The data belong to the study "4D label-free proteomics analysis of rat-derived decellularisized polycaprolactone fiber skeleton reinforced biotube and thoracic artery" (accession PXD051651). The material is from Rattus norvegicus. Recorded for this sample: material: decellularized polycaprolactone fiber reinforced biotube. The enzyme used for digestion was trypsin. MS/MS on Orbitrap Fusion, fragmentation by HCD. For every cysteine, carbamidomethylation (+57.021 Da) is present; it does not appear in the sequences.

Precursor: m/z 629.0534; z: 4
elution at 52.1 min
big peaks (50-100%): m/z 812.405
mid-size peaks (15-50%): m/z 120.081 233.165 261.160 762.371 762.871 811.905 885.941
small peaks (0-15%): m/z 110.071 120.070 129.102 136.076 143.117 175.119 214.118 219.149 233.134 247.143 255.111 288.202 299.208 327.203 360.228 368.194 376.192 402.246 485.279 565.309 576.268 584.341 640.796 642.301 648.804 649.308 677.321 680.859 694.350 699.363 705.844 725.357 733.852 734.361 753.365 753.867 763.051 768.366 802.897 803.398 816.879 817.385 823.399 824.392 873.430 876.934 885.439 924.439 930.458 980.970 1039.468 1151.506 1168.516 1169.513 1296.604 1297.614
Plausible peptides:
1) GGT(-h2o)GLNAGSALSYVHANHFTEAGGSR: 35%
Observed mass: 2512.184 Da
Matched peaks: 120.081: imm(F), 817.385: y15^2+ 13C, 175.119: y1, 824.392: y8, 677.321: y7, 136.076: imm(Y), 642.301: y12^2+, 816.879: y15^2+, 768.366: b10, 873.430: y16^2+, 980.970: y19^2+, 576.268: y6, 368.194: b5, 110.071: imm(H), 376.192: y4, 255.111: b4